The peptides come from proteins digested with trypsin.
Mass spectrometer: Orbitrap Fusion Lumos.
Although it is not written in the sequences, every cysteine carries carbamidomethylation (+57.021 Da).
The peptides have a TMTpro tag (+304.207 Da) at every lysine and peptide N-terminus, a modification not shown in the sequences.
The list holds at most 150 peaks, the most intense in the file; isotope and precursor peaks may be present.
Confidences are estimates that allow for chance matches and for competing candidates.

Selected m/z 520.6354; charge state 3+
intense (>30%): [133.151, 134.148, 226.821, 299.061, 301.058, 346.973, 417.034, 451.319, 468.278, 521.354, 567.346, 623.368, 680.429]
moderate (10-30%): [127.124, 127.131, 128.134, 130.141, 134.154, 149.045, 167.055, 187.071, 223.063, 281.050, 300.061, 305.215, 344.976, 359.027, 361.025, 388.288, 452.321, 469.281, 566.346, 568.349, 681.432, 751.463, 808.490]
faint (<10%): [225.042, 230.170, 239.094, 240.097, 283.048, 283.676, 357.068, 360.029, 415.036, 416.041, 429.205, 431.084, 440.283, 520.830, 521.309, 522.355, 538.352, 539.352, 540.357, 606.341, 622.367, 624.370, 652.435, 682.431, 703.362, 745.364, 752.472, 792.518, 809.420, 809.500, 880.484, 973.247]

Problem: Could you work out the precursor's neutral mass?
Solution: The value is 1558.884 Da, the product of (m/z − 1.00728) and 3.

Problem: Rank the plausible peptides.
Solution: YVLAGEGN(deam)K
Confidence: high

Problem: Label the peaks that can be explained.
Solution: 567.346: b2 | 680.429: b3 | 451.319: y1 | 468.278: b1 | 623.368: y3 | 133.151: reporter | 134.148: reporter | 681.432: b3 isotope | 130.141: reporter | 134.154: reporter | 568.349: b2 isotope | 566.346: y2 | 127.131: reporter | 127.124: reporter | 187.071: int. GE | 452.321: y1 isotope | 305.215: intact tag | 128.134: reporter | 751.463: b4 | 808.490: b5 | 469.281: b1 isotope | 624.370: y3 isotope | 752.472: b4 isotope | 440.283: a1 | 652.435: a3 | 283.676: y2(2+) | 539.352: a2 | 809.500: b5 isotope | 682.431: b3 2nd isotope | 606.341: y3-NH3

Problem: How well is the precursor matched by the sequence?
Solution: The theoretical value, m/z 520.6357, yields a relative error of -0.5 ppm.